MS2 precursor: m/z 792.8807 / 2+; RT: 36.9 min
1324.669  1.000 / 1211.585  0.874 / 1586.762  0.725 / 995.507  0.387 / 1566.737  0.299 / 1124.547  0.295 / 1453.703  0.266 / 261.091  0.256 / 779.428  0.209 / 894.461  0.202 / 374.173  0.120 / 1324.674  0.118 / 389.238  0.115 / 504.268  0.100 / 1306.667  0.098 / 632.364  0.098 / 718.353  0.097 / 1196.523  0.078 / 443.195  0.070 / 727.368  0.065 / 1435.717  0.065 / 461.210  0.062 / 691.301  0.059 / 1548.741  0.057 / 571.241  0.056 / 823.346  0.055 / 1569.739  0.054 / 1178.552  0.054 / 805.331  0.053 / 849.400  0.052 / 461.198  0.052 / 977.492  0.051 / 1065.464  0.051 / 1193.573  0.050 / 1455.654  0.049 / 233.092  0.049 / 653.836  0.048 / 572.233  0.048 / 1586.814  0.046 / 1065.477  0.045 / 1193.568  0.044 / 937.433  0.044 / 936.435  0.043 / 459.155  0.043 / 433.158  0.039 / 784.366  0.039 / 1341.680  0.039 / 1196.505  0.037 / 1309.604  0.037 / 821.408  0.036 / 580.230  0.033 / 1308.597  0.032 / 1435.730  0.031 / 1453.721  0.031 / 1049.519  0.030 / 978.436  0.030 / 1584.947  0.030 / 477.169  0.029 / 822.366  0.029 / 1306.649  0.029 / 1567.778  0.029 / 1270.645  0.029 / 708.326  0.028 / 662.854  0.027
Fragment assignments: y3 +LEK 389.238, y4 +D 504.268, y5 +K 632.364, y6 +F 779.428, y7 +D 894.461, y8 +T 995.507, y9 +E 1124.547, y10 +S 1211.585, y11 +I 1324.669, y12 +E 1453.703, y12 2+ 727.368, b2 +ME 261.091, b3 +I 374.173, b4 +S 461.210, b6 +ET 691.301, b10 1196.523, b11 +L 1309.604, y8-H2O 977.492, y10-H2O 1193.568, y11-H2O 1306.649, y11-H2O 2+ 653.836, y12-H2O 1435.717, y12-H2O 2+ 718.353, b4-H2O 443.195, b5-H2O 572.233, a2 233.092, precursor-NH3 2+ 784.366, SETD internal 433.158
Proposed peptides:
* MEISETDFKDLEK (99%)
Chemical formula: C68H109N15O26S
Calculated monoisotopic mass: 1583.7389 Da
Precursor mass error: +5.0 ppm
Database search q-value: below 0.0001
Protein match: Glycerophosphodiester phosphodiesterase (D1632_14830, A0A3M7L9Z6)
Protein positions: 77-89
Protein's organism: Chryseobacterium nematophagum
Residues whose order the peaks leave open: E12-K13

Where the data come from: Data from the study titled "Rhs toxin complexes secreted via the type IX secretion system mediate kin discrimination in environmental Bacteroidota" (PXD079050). This sample is of Chryseobacterium nematophagum origin. Sample details: material: culture supernatant (secreted proteins); time: overnight culture; extract: TCA precipitation. Proteolysis was carried out with trypsin. The mass spectrometer was timsTOF HT.